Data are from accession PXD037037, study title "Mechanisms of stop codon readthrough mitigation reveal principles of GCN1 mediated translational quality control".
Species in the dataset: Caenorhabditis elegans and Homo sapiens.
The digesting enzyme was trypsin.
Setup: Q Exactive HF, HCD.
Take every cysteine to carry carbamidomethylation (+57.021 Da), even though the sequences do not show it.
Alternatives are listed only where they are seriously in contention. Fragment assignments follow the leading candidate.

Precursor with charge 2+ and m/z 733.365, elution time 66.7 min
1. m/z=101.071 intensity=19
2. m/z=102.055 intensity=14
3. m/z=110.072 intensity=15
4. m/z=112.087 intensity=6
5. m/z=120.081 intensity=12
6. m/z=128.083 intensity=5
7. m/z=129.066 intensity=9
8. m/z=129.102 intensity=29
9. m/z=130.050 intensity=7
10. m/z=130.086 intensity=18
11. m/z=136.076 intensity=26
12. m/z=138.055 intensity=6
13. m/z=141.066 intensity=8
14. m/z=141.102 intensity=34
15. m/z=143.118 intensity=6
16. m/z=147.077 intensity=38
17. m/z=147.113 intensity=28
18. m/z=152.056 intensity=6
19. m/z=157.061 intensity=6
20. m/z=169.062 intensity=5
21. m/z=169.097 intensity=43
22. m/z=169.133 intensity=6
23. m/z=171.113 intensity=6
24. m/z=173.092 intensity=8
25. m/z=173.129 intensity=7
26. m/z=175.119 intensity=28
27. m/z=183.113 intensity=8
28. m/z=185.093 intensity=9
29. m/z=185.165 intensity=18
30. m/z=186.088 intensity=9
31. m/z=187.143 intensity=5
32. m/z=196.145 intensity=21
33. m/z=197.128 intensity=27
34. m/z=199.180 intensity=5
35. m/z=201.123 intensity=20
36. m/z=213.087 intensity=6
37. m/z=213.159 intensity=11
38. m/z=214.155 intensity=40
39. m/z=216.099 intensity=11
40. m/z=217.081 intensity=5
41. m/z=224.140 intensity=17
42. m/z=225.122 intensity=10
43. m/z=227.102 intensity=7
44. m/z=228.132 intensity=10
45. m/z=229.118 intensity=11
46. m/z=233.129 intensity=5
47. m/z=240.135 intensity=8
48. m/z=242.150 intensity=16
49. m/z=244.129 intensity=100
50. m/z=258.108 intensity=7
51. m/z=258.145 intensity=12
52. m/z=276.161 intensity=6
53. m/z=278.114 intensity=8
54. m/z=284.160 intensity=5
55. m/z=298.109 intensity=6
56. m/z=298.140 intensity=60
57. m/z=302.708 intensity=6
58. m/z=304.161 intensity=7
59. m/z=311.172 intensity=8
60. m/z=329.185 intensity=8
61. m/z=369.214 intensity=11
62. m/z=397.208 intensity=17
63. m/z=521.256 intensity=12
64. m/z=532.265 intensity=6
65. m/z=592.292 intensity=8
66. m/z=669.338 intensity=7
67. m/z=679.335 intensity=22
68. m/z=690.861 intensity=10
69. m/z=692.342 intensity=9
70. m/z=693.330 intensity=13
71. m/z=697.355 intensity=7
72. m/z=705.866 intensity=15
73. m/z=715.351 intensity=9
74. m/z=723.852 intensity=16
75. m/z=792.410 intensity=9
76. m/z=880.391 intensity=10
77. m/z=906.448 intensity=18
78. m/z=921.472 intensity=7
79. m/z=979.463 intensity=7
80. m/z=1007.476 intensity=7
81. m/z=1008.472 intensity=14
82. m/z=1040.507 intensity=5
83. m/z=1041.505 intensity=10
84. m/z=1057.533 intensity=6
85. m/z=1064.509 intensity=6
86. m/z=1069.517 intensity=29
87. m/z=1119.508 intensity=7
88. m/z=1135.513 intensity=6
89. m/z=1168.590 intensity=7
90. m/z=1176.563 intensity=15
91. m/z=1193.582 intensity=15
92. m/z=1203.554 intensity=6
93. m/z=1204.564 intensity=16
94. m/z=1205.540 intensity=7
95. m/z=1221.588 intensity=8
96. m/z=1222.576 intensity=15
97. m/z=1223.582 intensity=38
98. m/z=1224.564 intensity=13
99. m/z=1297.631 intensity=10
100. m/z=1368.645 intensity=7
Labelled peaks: y1 = 147.11 | y5 = 521.26 | y6 = 592.29 | y7 = 679.34 | y8 = 792.41 | y9 = 906.45 | y10 = 1069.52 | y11 = 1168.59 | y12 = 1297.63 | b2 = 169.10 | b3 = 298.14 | b4 = 397.21 | y1-H2O = 129.10 | y1-NH3 = 130.09 | y2-H2O = 258.15 | y3-H2O = 329.19 | a2 = 141.10 | a4 = 369.21 | imm E = 102.06 | imm Y = 136.08
Peptide call: PAEVYNISASSAEK
Estimated confidence: 99%
Runners-up: nothing close
Formula: C63H100N16O24
Theoretical neutral mass: 1464.7096 Da
Share of listed intensity explained: 30%
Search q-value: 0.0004
Organism: Caenorhabditis elegans
Neutral mass: 1464.715 Da
Order taken from the database: P1-A2, S10-E13